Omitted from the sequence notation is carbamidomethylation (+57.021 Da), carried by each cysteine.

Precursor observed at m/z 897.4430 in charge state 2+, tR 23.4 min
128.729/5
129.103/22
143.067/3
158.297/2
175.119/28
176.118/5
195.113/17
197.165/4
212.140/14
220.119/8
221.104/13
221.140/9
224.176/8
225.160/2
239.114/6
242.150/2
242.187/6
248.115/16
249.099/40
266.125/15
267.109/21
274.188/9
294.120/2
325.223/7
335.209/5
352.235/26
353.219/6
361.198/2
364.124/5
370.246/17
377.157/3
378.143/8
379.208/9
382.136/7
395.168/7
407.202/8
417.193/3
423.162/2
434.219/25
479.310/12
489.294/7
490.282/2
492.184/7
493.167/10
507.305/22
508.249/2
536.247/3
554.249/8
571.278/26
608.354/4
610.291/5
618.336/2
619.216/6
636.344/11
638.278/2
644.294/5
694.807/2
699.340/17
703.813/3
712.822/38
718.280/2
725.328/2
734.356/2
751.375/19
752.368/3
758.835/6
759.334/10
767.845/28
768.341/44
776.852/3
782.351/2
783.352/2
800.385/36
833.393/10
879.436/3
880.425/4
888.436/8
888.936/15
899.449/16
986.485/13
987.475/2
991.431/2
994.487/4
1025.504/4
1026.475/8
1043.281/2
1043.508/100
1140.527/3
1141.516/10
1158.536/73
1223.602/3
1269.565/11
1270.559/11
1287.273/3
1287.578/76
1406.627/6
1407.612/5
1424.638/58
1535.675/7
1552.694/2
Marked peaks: y1 (175.119); y2 (274.188); y3 (434.219); y4 (571.278); y5 (699.340); y6 (800.385); y7 (899.449); y8 (986.485); y9 (1043.508); y10 (1158.536); y11 (1287.578); y11++ (644.294); y12 (1424.638); y12++ (712.822); y13 (1552.694); y13++ (776.852); y14++ (833.393); b2 (242.187); b3 (370.246); b4 (507.305); b5 (636.344); b6 (751.375); b11 (1223.602); y3-NH3 (417.193); y4-NH3 (554.249); y6-NH3 (783.352); y9-H2O (1025.504); y9-NH3 (1026.475); y10-H2O (1140.527); y10-NH3 (1141.516); y11-H2O (1269.565); y11-NH3 (1270.559); y12-H2O (1406.627); y12-NH3 (1407.612); y12-H2O++ (703.813); y13-NH3 (1535.675); y13-H2O++ (767.845); y13-NH3++ (768.341); b2-H2O (224.176); b2-NH3 (225.160); b3-H2O (352.235); b3-NH3 (353.219); b4-H2O (489.294); b4-NH3 (490.282); b5-H2O (618.336); a4 (479.310); a5 (608.354); precursor-H2O++ (888.436); precursor-NH3++ (888.936); int(HE-CO) (239.114); int(LQ) (242.150); int(HE-H2O) (249.099); int(QH) (266.125); int(HE) (267.109); int(HED-H2O) (364.124); int(QHE-H2O) (377.157); int(LQH) (379.208); int(HED) (382.136); int(QHE) (395.168); int(LQHE) (508.249)
Assignment: KLQHEDGSVTQHCVR
Certainty: 99%
Competing matches: none
Calculated monoisotopic mass: 1792.8639 Da | Error: +4.2 ppm | Matched intensity: 81% | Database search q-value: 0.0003 | Source protein: Deoxycytidylate deaminase, putative (TDE_2193, Q73KM4) | Protein positions: 69-83 | Taxon: Treponema denticola | Order not shown by the fragments: none

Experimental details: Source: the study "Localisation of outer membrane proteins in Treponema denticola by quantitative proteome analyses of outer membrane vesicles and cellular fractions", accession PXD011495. Sample: Treponema denticola ATCC 35405. Sample details: strain: ATCC 35405. Peptides were generated by digestion with trypsin. Instrument used: Q Exactive. Fragmentation used: HCD.